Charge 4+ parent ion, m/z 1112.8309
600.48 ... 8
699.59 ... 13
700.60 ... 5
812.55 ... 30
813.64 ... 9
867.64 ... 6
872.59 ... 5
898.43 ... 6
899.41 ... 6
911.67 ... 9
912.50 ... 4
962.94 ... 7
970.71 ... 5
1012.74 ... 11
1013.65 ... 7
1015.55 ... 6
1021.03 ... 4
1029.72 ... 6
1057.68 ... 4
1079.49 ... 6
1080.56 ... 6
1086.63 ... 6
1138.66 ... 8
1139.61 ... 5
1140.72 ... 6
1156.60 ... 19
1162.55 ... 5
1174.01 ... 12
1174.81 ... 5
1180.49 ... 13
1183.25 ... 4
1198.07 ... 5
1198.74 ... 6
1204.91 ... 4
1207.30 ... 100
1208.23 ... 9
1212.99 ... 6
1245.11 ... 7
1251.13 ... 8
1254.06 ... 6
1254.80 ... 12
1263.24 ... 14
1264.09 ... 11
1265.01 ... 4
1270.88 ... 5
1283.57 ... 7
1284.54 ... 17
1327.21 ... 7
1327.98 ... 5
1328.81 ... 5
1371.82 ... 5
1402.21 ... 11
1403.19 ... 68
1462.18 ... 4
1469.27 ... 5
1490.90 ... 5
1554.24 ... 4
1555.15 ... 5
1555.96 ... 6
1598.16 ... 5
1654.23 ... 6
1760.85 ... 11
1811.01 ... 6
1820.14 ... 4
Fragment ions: 812.55 is y7 | 1156.60 is b11 | 1263.24 is b23++ | 699.59 is y6 | 1760.85 is b32-H2O++ or b32-NH3++ | 1402.21 is y38-H2O+++ | 1012.74 is y9 | 813.64 is y7 isotope | 911.67 is y8 | 600.48 is y5 | 1138.66 is b11-H2O | 1327.21 is b24++ | 1013.65 is y9 isotope | 899.41 is b8 | 700.60 is y6 isotope | 1371.82 is b13 | 1057.68 is b10 | 912.50 is y8 isotope
First choice: PETIDQTNASVSQSQQDLIDQLLKPEVQ[Deamidated]ESLTVLVDQLPK, 55%; alternatively PETIDQTNASVSQSQQDLIDQLLKPEVQESLTVLVDQLPK picked at isotope +1, 10%; alternatively PETIDQTNASVSQSQQDLIDQ[Deamidated]LLKPEVQESLTVLVDQLPK, 5%

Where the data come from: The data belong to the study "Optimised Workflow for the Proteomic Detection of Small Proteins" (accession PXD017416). The sample comes from Bacillus subtilis subsp. subtilis str. 168. Sample conditions: strain: 168 trp+; material: cells (intracellular proteins); extract: Lys-C digest; method: LTQ Orbitrap Elite, CID. Precursors were fragmented using CID. Expect fragment mass errors of up to 0.5 m/z.